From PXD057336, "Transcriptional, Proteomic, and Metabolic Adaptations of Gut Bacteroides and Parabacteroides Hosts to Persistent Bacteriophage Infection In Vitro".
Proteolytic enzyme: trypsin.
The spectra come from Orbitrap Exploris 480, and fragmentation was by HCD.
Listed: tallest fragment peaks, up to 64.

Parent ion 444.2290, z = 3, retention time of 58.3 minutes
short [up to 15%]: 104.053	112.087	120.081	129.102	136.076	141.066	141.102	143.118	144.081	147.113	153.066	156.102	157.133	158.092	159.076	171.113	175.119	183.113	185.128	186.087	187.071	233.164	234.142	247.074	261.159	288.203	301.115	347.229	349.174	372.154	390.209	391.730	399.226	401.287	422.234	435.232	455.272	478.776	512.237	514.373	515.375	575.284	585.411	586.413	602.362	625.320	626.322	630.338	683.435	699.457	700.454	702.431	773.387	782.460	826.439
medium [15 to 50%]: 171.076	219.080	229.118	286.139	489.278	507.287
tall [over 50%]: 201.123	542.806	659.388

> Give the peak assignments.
{"y1 +R": 175.119, "y6": 630.338, "y8^2 +GR": 422.234, "y9^2 +I": 478.776, "y10^2 +G": 507.287, "y11^2 +A": 542.806, "b2 +DM": 247.074, "y1-NH3": 158.092, "y8-NH3": 826.439, "a2": 219.080, "M immonium": 104.053, "R-NH3 immonium": 112.087}

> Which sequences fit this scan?
1. DMAGIGRPGMLGR, 0.99
Apparently also in the isolation window: DANAIIIR (2+), giving b2 187.071, y2 288.203, b3 301.115, b4 372.154, y3 401.287, y4 514.373, y5 585.411